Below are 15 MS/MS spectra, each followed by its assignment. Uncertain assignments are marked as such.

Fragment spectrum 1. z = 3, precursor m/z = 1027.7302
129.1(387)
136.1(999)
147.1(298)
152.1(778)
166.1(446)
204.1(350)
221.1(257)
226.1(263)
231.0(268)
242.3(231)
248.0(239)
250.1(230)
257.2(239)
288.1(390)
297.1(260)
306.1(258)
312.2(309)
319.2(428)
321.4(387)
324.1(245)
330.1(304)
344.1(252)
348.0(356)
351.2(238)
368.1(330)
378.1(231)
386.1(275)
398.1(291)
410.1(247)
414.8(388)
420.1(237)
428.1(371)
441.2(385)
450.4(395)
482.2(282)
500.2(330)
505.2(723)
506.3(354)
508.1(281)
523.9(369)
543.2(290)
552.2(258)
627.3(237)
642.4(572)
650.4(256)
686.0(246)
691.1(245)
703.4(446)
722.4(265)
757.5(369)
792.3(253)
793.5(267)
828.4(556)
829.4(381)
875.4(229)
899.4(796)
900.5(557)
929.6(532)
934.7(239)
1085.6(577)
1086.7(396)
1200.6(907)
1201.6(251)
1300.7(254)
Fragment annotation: none
Best candidate: unassigned

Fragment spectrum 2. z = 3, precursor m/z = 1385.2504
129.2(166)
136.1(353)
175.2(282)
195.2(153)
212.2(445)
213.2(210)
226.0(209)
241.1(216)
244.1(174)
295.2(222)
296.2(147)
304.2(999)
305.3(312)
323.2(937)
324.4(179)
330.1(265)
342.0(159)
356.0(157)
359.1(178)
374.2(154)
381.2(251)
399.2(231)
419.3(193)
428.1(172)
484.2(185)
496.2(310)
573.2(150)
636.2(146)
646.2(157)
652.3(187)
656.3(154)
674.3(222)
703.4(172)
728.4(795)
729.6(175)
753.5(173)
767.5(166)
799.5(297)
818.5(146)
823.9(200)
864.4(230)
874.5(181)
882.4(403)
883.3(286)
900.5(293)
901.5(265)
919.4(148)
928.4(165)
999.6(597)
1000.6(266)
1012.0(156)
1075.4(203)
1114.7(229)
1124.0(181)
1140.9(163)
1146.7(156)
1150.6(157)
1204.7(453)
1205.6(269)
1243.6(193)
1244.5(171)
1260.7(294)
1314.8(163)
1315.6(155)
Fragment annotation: none
Best candidate: no peptide assigned

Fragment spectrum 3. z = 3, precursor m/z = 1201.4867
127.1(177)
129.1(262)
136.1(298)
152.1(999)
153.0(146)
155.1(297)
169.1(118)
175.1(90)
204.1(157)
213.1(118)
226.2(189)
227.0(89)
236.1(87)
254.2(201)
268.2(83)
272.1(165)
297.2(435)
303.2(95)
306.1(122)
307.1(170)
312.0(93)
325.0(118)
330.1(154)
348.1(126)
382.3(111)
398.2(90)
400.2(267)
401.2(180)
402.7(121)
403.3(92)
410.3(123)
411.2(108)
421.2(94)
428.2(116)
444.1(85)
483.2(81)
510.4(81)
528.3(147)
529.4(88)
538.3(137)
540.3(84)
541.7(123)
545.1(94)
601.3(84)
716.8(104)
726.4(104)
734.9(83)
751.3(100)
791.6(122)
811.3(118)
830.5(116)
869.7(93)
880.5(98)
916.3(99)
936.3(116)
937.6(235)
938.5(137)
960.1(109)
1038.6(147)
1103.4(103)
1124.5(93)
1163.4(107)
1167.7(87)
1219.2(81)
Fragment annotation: none
Best candidate: not identified

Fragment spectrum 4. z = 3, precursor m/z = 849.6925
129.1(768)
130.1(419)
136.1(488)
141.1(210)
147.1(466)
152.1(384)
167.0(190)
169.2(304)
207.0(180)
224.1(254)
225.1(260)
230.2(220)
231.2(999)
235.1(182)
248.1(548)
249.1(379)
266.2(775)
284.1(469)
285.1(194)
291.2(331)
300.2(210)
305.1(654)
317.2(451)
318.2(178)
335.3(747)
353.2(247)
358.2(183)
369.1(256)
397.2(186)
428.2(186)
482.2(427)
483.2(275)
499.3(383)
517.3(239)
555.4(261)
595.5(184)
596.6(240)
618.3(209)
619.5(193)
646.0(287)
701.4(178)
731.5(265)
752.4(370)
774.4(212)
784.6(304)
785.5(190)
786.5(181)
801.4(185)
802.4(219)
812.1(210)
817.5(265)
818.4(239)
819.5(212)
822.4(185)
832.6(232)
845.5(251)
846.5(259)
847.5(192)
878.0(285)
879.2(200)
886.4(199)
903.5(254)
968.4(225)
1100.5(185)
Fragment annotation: none
Best candidate: unidentified

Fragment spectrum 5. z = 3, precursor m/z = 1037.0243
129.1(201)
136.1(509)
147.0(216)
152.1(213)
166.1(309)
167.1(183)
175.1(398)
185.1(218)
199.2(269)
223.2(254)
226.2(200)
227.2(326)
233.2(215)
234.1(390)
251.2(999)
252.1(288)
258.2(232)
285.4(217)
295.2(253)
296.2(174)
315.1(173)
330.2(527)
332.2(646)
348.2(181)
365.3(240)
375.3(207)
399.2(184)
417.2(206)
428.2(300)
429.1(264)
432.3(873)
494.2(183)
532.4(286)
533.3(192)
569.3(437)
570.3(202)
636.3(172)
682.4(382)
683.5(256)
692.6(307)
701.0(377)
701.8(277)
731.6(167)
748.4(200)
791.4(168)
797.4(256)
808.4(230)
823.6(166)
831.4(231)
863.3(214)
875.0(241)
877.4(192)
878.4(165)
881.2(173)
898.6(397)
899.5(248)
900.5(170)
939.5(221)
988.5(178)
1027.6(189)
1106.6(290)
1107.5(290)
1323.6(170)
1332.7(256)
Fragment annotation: y1 +R = 175.1, y3 +SL = 375.3, y4 +G = 432.3, y5 +H = 569.3, y5^2 = 285.4, y6 +L = 682.4, y7 +D = 797.4, y8 +T = 898.6, y9 +E = 1027.6, b2 +LH = 251.2, b3 +N = 365.3, b4 +E = 494.2, b7 +NAE = 808.4, b8 +M = 939.5, b18^2 = 1106.6, b2-H2O = 233.2, b3-NH3 = 348.2, b7-NH3 = 791.4, a2 = 223.2, y5 13C = 570.3, y8 13C = 899.5
Best candidate: LHNENAEMDSDS[Phospho]S[Phospho]S[Phospho]S[Phospho]GTETDLHGSLR
Certainty: 20%
Alternative assignments: LHNENAEMDSDS[Phospho]S[Phospho]S[Phospho]SGT[Phospho]ETDLHGSLR (10%); LHNENAEMDSDS[Phospho]SS[Phospho]S[Phospho]GT[Phospho]ETDLHGSLR (10%); LHNENAEMDSDS[Phospho]S[Phospho]SS[Phospho]GT[Phospho]ETDLHGSLR (10%)
The site of the modification is ambiguous.

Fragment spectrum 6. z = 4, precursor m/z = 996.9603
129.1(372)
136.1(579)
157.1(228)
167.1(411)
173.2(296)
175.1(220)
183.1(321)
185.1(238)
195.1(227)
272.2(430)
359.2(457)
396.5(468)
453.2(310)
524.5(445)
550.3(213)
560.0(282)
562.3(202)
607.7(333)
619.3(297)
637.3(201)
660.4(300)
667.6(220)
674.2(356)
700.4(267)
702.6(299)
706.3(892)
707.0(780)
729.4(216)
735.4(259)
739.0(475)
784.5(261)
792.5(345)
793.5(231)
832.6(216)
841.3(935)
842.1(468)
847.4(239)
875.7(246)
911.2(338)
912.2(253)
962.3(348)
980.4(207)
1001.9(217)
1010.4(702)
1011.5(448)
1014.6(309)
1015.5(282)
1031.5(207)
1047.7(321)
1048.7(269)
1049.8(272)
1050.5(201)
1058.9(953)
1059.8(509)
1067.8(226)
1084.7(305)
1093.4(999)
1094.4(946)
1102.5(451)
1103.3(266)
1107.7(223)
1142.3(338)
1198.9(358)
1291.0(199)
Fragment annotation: y1 +R = 175.1, y2 +P = 272.2, y7 = 792.5, y10 +PAS = 1047.7, y10^2 = 524.5, y11^2 +A = 560.0, y14^2 +HTL = 735.4, y16^2 +PN = 841.3, y19^2 +TAS[Phospho] = 1010.4, y19^3 = 674.2, y20^2 +P = 1058.9, b2 +IA = 185.1, b26^3 = 980.4, y17-H3PO4^2 = 875.7, y18-H3PO4^2 = 911.2, b2-H2O = 167.1, b6-H3PO4 = 660.4, y22-H3PO4^2 or y21^2 = 1142.3, y10 13C = 1048.7
Best candidate: IAKT[Phospho]PS[Phospho]PPEEPSPLPS[Phospho]PTAS[Phospho]PNHTLAPASPAPVRPR
Certainty: 30%
Alternative assignments: IAKT[Phospho]PS[Phospho]PPEEPS[Phospho]PLPSPTAS[Phospho]PNHTLAPASPAPVRPR (20%); IAKTPS[Phospho]PPEEPS[Phospho]PLPS[Phospho]PTAS[Phospho]PNHTLAPASPAPVRPR (15%); IAKT[Phospho]PSPPEEPS[Phospho]PLPS[Phospho]PTAS[Phospho]PNHTLAPASPAPVRPR (10%)
The site of the modification is ambiguous.

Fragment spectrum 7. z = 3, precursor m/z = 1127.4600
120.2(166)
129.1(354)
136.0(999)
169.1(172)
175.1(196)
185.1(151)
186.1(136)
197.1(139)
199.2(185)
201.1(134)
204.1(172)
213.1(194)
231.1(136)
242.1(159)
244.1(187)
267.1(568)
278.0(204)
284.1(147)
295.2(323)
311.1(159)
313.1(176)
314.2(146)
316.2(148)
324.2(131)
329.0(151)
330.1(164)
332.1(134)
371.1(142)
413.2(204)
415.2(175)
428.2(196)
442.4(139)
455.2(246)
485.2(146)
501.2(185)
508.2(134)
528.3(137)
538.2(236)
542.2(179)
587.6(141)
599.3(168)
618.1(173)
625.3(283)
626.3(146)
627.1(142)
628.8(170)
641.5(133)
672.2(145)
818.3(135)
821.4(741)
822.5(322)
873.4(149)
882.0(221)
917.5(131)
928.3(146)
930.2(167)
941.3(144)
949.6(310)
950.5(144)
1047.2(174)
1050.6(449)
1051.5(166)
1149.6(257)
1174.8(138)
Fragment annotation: none
Best candidate: no reliable match

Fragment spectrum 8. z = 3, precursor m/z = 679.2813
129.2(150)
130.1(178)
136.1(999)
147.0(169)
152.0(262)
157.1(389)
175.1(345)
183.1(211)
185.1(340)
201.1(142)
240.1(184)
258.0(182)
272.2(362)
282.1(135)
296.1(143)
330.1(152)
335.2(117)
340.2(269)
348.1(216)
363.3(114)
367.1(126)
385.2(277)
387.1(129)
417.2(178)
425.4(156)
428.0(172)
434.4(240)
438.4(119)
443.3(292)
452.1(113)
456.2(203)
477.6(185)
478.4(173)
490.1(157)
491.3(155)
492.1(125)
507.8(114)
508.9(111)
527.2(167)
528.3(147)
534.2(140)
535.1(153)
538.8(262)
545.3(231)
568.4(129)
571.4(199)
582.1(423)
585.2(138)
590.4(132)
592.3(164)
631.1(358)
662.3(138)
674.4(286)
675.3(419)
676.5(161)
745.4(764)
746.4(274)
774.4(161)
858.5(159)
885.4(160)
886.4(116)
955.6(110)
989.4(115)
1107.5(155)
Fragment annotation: y1 +R = 175.1, y3 +IE = 417.2, y4 +Q = 545.3, y5 +E = 674.4, y6 +A = 745.4, y7 +I = 858.5, y8 +P = 955.6, b2 +SP = 185.1, b3 +S = 272.2, b4 +D = 387.1, b7 +SST = 662.3, b5-H2O = 456.2, a2 or y1-H2O = 157.1
Best candidate: SPSDSSTAS[Phospho]T[Phospho]PIAEQIER
Certainty: 30%
Alternative assignments: SPSDS[Phospho]STAST[Phospho]PIAEQIER (10%); SPSDSST[Phospho]AST[Phospho]PIAEQIER (10%); SPSDSS[Phospho]TAST[Phospho]PIAEQIER (10%)
The site of the modification is ambiguous.

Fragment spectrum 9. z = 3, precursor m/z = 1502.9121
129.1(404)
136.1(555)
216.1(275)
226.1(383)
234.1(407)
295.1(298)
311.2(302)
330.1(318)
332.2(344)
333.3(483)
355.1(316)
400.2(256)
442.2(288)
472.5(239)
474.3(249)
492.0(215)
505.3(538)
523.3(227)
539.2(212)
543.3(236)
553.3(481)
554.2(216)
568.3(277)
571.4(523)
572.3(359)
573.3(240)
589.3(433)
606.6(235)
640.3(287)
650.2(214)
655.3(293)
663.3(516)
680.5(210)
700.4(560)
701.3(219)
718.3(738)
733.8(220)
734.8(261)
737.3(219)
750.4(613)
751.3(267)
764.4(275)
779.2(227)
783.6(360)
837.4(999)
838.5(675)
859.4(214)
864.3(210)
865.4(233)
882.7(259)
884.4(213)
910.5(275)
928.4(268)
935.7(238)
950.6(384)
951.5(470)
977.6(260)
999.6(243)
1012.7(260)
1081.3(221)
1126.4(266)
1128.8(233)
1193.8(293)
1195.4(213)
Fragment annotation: none
Best candidate: no reliable match

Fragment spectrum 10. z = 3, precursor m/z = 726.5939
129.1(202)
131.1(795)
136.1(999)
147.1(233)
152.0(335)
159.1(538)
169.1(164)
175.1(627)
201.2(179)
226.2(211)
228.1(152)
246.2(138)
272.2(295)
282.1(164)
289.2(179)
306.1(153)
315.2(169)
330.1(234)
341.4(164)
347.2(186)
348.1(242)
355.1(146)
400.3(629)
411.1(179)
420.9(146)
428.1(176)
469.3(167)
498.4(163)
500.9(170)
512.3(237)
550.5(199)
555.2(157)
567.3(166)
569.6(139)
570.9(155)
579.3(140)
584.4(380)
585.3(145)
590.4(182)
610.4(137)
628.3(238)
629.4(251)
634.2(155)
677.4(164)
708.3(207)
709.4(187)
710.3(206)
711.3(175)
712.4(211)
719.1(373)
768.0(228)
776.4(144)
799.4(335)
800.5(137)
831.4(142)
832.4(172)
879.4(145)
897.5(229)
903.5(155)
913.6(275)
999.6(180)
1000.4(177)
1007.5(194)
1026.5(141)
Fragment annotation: y1 +R = 175.1, y2^2 +K = 152.0, y3 +P = 400.3, y4 +S[Phospho] = 567.3, y7 +SQD = 897.5, b2 +SA = 159.1, b3 +S = 246.2, y4-H3PO4 = 469.3, y6-H3PO4 = 712.4, y7-H3PO4 = 799.4, y7-H2O = 879.4, y8-H3PO4 = 913.6, b3-H2O = 228.1, b4-H3PO4 = 315.2, a2 = 131.1, b10^2 or y5-H3PO4 = 584.4, y7-H3PO4 13C = 800.5
Best candidate: SASS[Phospho]DT[Phospho]SEELNSQDS[Phospho]PKR
Certainty: 30%
Alternative assignments: SAS[Phospho]SDT[Phospho]SEELNSQDS[Phospho]PKR (15%); SASS[Phospho]DTS[Phospho]EELNSQDS[Phospho]PKR (15%); SASSDT[Phospho]S[Phospho]EELNSQDS[Phospho]PKR (15%)
The site of the modification is ambiguous.

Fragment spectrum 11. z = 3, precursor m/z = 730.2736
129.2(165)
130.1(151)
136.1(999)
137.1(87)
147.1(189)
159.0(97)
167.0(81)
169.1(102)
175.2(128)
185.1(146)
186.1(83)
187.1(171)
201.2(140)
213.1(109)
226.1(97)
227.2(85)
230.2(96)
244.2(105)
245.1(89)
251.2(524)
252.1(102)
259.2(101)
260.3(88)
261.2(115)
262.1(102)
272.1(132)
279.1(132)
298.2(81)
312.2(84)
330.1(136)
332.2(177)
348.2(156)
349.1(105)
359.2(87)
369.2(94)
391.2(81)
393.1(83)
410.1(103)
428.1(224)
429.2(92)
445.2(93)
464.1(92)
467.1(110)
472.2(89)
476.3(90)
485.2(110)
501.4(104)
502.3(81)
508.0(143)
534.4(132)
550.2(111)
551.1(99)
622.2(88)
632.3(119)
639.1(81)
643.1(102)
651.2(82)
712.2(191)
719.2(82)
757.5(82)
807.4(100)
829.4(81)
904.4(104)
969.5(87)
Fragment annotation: y1 +K = 147.1, y3 +ED = 391.2, y5 +ME = 651.2, y9^2 = 550.2, b2 +DY = 279.1, b3 +N = 393.1, b4 +A = 464.1, b6 +SA = 622.2, b12^2 = 643.1, y7-H3PO4 = 807.4, y8-H3PO4 = 904.4, a2 = 251.2, Imm-Y = 136.1
Best candidate: DYNASASTIS[Phospho]PPS[Phospho]SMEEDK
Certainty: 50%
Alternative assignments: DYNASASTIS[Phospho]PPSS[Phospho]MEEDK (35%)
The site of the modification is ambiguous.
Protein match: Microtubule-associated protein 1B (Map1b, P14873)

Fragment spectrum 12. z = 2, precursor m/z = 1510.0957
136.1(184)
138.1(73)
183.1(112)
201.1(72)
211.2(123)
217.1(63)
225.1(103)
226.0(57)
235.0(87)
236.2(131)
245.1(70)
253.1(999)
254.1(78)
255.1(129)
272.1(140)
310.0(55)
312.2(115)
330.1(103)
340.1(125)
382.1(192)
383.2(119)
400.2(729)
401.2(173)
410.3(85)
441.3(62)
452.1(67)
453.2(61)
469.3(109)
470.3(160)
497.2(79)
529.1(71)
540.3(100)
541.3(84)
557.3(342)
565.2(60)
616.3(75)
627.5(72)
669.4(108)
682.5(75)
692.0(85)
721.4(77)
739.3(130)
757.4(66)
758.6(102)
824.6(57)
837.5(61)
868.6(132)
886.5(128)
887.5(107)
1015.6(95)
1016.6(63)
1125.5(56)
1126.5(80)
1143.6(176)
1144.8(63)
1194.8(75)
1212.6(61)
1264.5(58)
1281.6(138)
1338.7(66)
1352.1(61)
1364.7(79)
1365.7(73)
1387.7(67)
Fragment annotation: y2 +PR = 272.1, y4 +PT = 470.3, y5 +S = 557.3, y7 +SI = 757.4, y8 +E = 886.5, y9 +E = 1015.6, y10 +Q = 1143.6, b2 +DH = 253.1, b3 +F = 400.2, b4 +P = 497.2, b6 +IE = 739.3, y2-NH3 = 255.1, y5-NH3 = 540.3, y10-H2O = 1125.5, y11-H3PO4 = 1212.6, b2-H2O = 235.0, b3-H2O = 382.1, a2 = 225.1, a4 = 469.3, b7 or y8-H2O = 868.6, y10-NH3 or b19-H3PO4^2 = 1126.5, b3 13C = 401.2, y9 13C = 1016.6, y10 13C = 1144.8
Best candidate: DHFPIEEAEEEDTS[Phospho]S[Phospho]QEESISPTPR
Certainty: 50%
Alternative assignments: DHFPIEEAEEEDT[Phospho]SS[Phospho]QEESISPTPR (45%)
The site of the modification is ambiguous.
Protein match: Protein TANC1 (Tanc1, Q0VGY8)

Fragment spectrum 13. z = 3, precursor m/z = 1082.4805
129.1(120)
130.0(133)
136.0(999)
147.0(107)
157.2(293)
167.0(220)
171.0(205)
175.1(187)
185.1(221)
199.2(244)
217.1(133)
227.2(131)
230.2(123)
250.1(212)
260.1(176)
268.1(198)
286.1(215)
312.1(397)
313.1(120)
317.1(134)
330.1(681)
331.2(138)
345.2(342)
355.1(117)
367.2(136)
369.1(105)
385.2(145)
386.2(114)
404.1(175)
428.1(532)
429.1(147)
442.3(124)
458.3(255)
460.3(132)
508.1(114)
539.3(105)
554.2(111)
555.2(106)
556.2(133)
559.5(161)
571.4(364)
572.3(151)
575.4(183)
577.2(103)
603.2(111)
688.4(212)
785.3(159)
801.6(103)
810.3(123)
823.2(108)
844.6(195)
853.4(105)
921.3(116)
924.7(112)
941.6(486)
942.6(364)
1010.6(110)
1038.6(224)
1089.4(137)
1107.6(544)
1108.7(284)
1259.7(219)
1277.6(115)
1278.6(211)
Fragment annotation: none
Best candidate: no peptide assigned

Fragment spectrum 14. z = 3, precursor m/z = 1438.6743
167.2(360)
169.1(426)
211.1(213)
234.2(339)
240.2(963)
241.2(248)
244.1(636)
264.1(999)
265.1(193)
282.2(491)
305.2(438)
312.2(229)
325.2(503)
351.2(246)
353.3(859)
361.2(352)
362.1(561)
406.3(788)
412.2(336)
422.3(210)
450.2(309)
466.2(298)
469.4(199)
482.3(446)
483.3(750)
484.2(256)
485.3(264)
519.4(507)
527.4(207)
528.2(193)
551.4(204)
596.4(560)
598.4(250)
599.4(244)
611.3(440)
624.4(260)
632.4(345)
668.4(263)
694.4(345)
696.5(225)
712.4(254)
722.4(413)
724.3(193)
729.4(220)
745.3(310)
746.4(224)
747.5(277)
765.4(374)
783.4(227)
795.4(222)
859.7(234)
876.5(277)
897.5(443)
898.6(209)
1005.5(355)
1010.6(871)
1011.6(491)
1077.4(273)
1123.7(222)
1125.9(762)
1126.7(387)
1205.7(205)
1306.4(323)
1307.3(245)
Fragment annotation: none
Best candidate: no peptide assigned

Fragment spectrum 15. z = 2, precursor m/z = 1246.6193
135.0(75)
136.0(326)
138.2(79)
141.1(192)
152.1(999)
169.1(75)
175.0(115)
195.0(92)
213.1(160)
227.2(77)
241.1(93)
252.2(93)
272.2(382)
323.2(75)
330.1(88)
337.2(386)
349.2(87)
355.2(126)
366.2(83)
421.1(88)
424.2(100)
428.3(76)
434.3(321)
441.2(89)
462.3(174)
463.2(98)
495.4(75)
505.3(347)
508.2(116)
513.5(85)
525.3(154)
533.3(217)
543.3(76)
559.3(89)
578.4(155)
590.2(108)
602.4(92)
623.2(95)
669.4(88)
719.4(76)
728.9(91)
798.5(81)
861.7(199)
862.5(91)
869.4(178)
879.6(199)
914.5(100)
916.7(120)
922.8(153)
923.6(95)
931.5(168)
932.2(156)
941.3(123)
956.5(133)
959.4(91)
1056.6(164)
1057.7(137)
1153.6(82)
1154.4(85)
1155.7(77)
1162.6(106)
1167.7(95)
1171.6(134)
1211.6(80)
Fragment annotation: y1 +R = 175.0, y2 +P = 272.2, y5 +PSS[Phospho] = 623.2, y9 = 959.4, b2 +AP = 169.1, b4 +PG = 323.2, b6 +PL = 533.3, b9 +PPA = 798.5, b10 +A = 869.4, b11 +S = 956.5, y3-H2O = 421.1, y4-H3PO4 = 428.3, y4-H2O = 508.2, y5-H3PO4 = 525.3, y9-H2O = 941.3, a2 = 141.1, a6 = 505.3, a7 = 602.4
Best candidate: APPGPLPPAASPGPPAASPPAAPSS[Phospho]PR
Certainty: 90%
Alternative assignments: APPGPLPPAASPGPPAASPPAAPS[Phospho]SPR (5%)
The site of the modification is ambiguous.
PTMs: phosphorylation on S25; Explained intensity: 28%; Protein match: Potassium/sodium hyperpolarization-activated cyclic nucleotide-gated channel 2 (Hcn2, O88703)

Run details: organism=Mus musculus. Analysis was carried out on Orbitrap Fusion Lumos. The fragment scans are low resolution (about ±0.5 m/z).